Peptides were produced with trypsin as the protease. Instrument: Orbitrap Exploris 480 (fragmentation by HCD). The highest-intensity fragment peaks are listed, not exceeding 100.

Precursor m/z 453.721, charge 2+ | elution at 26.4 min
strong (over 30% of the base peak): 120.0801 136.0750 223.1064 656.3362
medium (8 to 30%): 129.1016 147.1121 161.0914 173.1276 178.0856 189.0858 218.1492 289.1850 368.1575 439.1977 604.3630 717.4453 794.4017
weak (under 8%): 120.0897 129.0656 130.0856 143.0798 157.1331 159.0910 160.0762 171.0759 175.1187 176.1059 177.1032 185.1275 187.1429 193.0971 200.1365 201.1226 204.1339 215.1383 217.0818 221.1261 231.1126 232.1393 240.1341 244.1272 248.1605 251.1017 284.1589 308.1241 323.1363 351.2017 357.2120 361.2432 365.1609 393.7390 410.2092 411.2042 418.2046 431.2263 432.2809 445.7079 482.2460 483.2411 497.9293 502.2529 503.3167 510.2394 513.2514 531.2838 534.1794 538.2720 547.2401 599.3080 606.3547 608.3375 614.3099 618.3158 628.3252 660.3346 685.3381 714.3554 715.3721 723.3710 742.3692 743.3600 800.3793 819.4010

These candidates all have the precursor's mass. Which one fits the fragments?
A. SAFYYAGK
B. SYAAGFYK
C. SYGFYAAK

The answer is C. Matched b and y ions stand at 4 for A, 5 for B and 9 for C.

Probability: 0.98
Annotated peaks: 147.1121 = y1; 218.1492 = y2; 289.1850 = y3; 599.3080 = y5; 656.3362 = y6; 819.4010 = y7; 410.2092 = y7(2+); 251.1017 = b2; 308.1241 = b3; 129.1016 = y1-H2O; 130.0856 = y1-NH3; 200.1365 = y2-H2O; 201.1226 = y2-NH3; 223.1064 = a2; 143.0798 = internal AA; 368.1575 = internal YGF; 439.1977 = internal GFYA; 120.0801 = F immonium; 136.0750 = Y immonium